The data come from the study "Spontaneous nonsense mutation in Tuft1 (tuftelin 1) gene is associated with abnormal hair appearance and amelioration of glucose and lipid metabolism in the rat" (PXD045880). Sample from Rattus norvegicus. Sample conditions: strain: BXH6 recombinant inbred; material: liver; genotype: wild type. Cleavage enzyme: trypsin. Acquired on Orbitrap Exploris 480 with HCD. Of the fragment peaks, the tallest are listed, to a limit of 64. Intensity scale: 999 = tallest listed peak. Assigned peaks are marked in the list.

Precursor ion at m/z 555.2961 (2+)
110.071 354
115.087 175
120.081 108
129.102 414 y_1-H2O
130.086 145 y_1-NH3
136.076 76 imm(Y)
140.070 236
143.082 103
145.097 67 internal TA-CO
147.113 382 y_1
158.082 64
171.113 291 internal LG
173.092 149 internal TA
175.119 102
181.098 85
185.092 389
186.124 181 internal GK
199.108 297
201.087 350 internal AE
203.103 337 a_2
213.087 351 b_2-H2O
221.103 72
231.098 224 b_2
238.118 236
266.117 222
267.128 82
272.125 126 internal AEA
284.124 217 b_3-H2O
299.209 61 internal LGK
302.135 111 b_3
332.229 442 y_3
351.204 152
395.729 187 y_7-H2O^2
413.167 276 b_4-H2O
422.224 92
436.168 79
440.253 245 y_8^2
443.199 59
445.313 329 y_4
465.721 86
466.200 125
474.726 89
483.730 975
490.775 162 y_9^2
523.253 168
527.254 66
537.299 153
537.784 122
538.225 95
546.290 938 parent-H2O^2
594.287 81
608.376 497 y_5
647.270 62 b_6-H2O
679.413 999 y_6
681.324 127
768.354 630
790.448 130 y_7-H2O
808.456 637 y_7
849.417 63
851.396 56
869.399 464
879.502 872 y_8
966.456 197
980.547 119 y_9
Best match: ETAEAYLGKK
Confidence: near certain, 99%
Other contenders: n/a
Mods: none
Molecular formula: C49H80N12O17
Calculated monoisotopic mass: 1108.5764 Da
Precursor error: +1.1 ppm
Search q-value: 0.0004
From protein: Endoplasmic reticulum chaperone BiP (Hspa5, P06761)
Position in protein: 155-164
Precursor neutral mass: 1108.578 Da